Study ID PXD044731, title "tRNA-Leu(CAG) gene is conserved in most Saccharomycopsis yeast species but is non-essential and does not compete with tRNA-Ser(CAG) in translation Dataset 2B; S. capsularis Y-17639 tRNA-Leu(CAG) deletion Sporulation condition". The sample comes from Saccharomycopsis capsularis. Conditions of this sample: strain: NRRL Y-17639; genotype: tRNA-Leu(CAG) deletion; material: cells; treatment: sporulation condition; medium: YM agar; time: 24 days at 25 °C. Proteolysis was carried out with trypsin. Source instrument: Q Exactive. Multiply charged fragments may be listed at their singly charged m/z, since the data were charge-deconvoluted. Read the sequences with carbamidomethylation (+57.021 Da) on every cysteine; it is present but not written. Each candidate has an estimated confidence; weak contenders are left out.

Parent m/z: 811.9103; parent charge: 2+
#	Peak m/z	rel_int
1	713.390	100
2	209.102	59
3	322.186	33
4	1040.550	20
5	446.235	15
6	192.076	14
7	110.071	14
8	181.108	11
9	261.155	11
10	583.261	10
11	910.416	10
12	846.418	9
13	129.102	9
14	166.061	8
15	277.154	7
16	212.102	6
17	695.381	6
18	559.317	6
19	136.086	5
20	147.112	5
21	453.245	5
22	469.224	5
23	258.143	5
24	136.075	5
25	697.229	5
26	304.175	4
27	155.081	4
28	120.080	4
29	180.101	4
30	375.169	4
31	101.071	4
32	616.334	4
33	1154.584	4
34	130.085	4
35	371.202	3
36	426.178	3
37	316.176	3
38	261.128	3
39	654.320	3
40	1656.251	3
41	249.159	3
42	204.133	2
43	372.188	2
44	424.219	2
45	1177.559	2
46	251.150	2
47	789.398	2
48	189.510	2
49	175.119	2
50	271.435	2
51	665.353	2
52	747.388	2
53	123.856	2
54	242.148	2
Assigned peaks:
imm Q: 101.071
imm H: 110.071
y1-H2O: 129.102
y1-NH3: 130.085
y1: 147.112
int PG: 155.081
a2: 181.108
y2: 204.133
b2: 209.102
int NP: 212.102
int HL: 251.150
y3: 261.155
b3-H2O: 304.175
b3: 322.186
y4-H2O: 371.202
y4-NH3: 372.188
int LM[+15.9949]N: 375.169
y5: 446.235
int PGLGQ: 453.245
b4: 469.224
y6: 559.317
b5: 583.261
y7: 616.334
y8: 713.390
b8: 910.416
y11: 1040.550
y12: 1154.584
Putative IDs:
* AHLM[+15.9949]NPMVPGLGQGGK, very strong
Modified residues: oxidation on M4 | Chemical formula: C69H115N21O20S2 | Mass error: -0.5 ppm | Backbone bonds with an ion: 11 of 15 | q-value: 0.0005 | Observed mass: 1621.806 Da | Residues the ladder does not order: A1-H2, P6-V8, G12-Q13